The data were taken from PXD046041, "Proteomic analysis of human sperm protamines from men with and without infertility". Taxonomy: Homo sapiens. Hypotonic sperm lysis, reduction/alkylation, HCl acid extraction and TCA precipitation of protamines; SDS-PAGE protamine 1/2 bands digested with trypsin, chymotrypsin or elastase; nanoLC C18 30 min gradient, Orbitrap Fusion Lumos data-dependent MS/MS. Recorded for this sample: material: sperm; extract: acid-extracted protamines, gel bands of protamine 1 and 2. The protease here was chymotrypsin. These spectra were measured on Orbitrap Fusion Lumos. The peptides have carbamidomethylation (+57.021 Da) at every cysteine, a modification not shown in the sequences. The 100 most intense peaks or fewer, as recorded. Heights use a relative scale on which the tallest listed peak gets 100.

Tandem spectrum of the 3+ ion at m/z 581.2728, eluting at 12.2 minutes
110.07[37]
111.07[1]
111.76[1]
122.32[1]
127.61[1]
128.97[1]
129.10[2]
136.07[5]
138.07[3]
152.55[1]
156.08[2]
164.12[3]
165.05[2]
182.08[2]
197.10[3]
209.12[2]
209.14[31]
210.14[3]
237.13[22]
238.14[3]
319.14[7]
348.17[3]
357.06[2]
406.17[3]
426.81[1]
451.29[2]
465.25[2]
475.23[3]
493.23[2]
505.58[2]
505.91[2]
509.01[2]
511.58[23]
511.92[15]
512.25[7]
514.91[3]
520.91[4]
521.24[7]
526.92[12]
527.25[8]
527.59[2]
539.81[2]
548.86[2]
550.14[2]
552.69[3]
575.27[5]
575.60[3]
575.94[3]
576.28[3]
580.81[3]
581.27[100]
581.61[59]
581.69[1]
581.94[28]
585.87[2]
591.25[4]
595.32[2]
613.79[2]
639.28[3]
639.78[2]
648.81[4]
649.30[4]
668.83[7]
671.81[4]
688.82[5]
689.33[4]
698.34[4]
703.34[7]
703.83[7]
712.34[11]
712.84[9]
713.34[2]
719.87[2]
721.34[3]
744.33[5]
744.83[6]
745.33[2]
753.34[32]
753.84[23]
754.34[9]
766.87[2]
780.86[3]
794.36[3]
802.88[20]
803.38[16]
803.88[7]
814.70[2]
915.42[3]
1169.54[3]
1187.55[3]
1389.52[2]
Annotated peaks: prec³⁺ at 581.27, prec³⁺ 13C at 581.61, imm. H at 110.07, y12²⁺ at 753.34, a2 at 209.14, prec³⁺ 13C2 at 581.94, y12²⁺ 13C at 753.84, b2 at 237.13, y13²⁺ at 802.88, y13²⁺ 13C at 803.38, b12²⁺ at 712.34, y12²⁺ 13C2 at 754.34, b12²⁺ 13C at 712.84, b12-H2O²⁺ at 703.34, y2 at 319.14, b11²⁺ at 668.83, b12-H2O²⁺ 13C at 703.83, y13²⁺ 13C2 at 803.88, y12-NH3²⁺ at 744.83, prec-H2O³⁺ at 575.27, y12-H2O²⁺ at 744.33, y11²⁺ at 688.82, imm. Y at 136.07, y5 at 591.25, y3 at 406.17, y13-NH3²⁺ at 794.36, prec-H2O³⁺ 13C at 575.60, b2 13C at 238.14, y10²⁺ at 639.28, a2 13C at 210.14, b3-H2O at 348.17, b13²⁺ at 780.86, y10²⁺ 13C at 639.78, y12-NH3²⁺ 13C at 745.33, b12²⁺ 13C2 at 713.34, y8²⁺ at 493.23, y1 at 182.08, b4 at 465.25, imm. H 13C at 111.07
Possible peptides:
* HVEVYERTHGQSHY	confident, 99%
PTMs: none | Chemical formula: C76H108N24O24 | Theoretical neutral mass: 1740.7968 Da | Precursor mass error: -0.1 ppm | Backbone bonds with an ion: 9 of 13 | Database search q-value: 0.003 | Taxon: Homo sapiens | Neutral mass: 1740.797 Da | Cleavage: one end was not made by the enzyme | Residues the ladder does not order: Y5-E6, R7-H9, G10-Q11